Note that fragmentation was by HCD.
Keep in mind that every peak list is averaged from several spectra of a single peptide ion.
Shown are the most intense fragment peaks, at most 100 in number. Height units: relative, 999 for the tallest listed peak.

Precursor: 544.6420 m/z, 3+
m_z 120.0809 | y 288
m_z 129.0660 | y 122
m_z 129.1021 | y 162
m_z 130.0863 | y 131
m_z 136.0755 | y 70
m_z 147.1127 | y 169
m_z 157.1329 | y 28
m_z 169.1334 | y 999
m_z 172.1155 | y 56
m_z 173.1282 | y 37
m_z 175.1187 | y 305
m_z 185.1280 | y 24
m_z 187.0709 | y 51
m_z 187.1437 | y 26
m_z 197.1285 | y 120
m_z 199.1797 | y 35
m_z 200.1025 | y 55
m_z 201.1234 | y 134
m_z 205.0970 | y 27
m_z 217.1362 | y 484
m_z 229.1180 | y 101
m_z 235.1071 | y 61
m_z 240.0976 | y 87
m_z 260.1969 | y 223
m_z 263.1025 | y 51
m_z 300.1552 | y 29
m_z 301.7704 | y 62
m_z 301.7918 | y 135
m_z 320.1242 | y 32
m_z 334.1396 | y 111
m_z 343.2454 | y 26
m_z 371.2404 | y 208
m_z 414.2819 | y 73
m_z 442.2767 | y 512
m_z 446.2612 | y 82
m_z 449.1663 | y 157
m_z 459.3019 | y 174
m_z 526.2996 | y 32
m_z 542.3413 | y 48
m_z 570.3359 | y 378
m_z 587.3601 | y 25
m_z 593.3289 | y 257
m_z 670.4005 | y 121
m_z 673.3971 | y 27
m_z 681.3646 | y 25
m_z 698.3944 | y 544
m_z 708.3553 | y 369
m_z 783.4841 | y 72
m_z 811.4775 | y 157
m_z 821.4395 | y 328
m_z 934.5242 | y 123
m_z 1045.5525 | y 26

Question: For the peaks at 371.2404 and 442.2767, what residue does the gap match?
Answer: A gap of 71.0363 fits alanine (A), residue mass 71.0371.

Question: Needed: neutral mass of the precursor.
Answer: Applying (m/z − 1.00728) × 3 yields 1630.904 Da.

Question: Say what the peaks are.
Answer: 147.1127 y1; 260.1969 y2; 446.2612 y4; 593.3289 y5; 708.3553 y6; 821.4395 y7; 934.5242 y8; 371.2404 b3; 442.2767 b4; 570.3359 b5; 698.3944 b6; 811.4775 b7; 129.1021 y1-H2O; 130.0863 y1-NH3; 1045.5525 y9-NH3; 681.3646 b6-NH3; 343.2454 a3; 414.2819 a4; 542.3413 a5; 670.4005 a6; 783.4841 a7; 157.1329 int LA-CO; 185.1280 int LA; 187.0709 int GE; 200.1025 int AQ; 201.1234 int ID-CO; 205.0970 int FG; 229.1180 int ID; 235.1071 int DF-CO; 263.1025 int DF; 300.1552 int GEI; 320.1242 int DFG; 334.1396 int FGE; 449.1663 int DFGE; 120.0809 imm(F)

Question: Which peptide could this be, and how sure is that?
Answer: {"RTLAQQLIDFGEIK": "very strong, 99%"}